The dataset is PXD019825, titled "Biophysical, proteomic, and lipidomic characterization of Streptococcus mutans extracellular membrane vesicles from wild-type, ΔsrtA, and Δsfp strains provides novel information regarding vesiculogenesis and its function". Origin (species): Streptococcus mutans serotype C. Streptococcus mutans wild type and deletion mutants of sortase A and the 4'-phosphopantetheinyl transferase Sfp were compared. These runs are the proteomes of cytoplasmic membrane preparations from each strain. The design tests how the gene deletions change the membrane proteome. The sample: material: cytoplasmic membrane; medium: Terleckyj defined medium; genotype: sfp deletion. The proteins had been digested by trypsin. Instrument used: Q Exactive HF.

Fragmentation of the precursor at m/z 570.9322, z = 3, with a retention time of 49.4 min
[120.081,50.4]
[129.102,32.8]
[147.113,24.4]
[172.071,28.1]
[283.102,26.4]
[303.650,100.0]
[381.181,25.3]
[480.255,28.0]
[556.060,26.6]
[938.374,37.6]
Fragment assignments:
y1 +K	147.113
y3 +M[Oxidation]S	381.181
y4 +V	480.255
y8	938.374
b2 +GN	172.071
y1-H2O	129.102
b4-NH3	283.102
immonium F	120.081
Call: GNAGFVNLDDNNVM[Oxidation]SK (highly likely, 90%)
Monoisotopic mass: 1709.7679 Da
Share of listed intensity explained: 67%
Protein match: Maltose/maltodextrin ABC transporter, sugar-binding protein MalX (malX, Q8DT28)
Location: 225-240
Precursor neutral mass: 1709.775 Da
Order not shown by the fragments: G1-N2, A3-L8, D9-N12, M14-S15